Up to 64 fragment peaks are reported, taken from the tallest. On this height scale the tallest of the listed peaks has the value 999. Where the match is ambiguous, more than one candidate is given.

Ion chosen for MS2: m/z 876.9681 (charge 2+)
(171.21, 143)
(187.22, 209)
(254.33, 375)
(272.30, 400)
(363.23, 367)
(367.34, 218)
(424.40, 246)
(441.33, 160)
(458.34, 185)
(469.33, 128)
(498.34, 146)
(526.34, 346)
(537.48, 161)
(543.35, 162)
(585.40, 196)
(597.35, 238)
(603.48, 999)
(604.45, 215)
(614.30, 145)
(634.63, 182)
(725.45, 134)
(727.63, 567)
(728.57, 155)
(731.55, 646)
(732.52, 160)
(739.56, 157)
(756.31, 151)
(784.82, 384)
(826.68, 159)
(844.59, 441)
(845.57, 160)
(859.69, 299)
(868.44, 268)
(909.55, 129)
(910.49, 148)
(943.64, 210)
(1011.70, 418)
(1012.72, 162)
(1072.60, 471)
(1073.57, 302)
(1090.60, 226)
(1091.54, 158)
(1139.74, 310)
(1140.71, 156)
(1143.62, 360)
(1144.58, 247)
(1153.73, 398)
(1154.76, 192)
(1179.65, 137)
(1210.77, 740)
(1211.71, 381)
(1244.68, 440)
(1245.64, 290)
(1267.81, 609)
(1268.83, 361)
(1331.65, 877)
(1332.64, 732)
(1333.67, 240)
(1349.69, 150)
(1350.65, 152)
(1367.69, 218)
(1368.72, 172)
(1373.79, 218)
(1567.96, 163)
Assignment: GQGGWGGPLVIKPTEEK
How sure: 0.99
Alternative assignments: none in contention
Modifications: none; Precursor mass error: +0.6 ppm; Intensity explained: 44%; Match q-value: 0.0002
Peak identities: 458.34 -> a5, 469.33 -> b5-17, 526.34 -> b6-17, 543.35 -> b6, 585.40 -> y5-18, 603.48 -> y5, 604.45 -> y5 M+1, 634.63 -> y12^2, 727.63 -> y13^2, 731.55 -> y6, 732.52 -> y6 M+1, 739.56 -> b15^2, 756.31 -> y14^2, 784.82 -> y15^2, 844.59 -> y7, 845.57 -> y7 M+1, 909.55 -> b10, 943.64 -> y8, 1153.73 -> y10, 1154.76 -> y10 M+1, 1210.77 -> y11, 1211.71 -> y11 M+1, 1267.81 -> y12, 1268.83 -> y12 M+1, 1567.96 -> y15

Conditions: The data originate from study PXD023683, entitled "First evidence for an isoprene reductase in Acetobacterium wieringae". Sample details: organism: enrichment culture (Acetobacterium wieringae and Comamonas sp.); material: cells; medium: H2/bicarbonate minimal medium; treatment: no isoprene; time: 10 days. Protein digestion was performed with trypsin. The instrument in this experiment was Orbitrap Fusion Lumos; ions were fragmented by HCD. Fragments were measured at unit resolution, so match them within 0.5 m/z.